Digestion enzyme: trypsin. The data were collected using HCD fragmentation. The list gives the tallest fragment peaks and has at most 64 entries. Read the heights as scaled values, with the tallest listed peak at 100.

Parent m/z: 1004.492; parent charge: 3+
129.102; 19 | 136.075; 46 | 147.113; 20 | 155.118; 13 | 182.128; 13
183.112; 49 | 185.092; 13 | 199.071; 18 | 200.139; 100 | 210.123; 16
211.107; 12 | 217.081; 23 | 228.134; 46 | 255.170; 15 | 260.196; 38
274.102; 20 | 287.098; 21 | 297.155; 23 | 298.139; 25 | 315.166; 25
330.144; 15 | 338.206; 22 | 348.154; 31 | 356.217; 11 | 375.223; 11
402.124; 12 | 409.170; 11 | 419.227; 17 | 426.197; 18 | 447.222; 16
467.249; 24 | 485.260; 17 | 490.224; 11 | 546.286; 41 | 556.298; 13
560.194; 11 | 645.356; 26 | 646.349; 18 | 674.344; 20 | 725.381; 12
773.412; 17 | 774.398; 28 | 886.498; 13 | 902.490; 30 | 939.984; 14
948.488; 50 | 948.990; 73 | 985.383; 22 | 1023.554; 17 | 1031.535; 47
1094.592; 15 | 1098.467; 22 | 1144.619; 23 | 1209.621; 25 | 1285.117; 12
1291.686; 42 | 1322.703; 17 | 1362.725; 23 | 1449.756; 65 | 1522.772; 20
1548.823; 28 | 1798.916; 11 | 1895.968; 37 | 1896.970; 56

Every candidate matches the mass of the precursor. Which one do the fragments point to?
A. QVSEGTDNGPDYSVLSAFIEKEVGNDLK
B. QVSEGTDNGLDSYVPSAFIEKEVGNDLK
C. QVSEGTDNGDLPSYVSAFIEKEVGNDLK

Answer: C, QVSEGTDNGDLPSYVSAFIEKEVGNDLK.

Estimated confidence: confident, 99%
Fragment annotation: a2 = 200.139, y17^2+ M+1 = 948.990, y13 = 1449.756, y17 M+1 = 1896.970, y17^2+ = 948.488, y9 = 1031.535, imm. Y = 136.075, b2 = 228.134, y11 = 1291.686, y5 = 546.286, y2 = 260.196, y17 = 1895.968, int(PSY) = 348.154, y8 = 902.490, y7 = 774.398, y14 = 1548.823, y6 = 645.356, b3-NH3 = 298.139, b3 = 315.166, int(SE) = 217.081, y12 = 1362.725, y10 = 1144.619, b3-H2O = 297.155, b10-H2O = 985.383, b11-H2O = 1098.467, int(DNG) = 287.098, int(SEG) = 274.102, y1 = 147.113, y1-H2O = 129.102, b4-H2O = 426.197, int(SE-H2O) = 199.071, y11^2+ = 646.349, int(SAFI) = 419.227, b2-H2O = 210.123, int(PSYV) = 447.222, int(PSY-H2O) = 330.144, y17-NH3^2+ = 939.984, int(PS) = 185.092, b2-NH3 = 211.107, y13^2+ = 725.381, int(DNGD) = 402.124, y3 = 375.223, y16 = 1798.916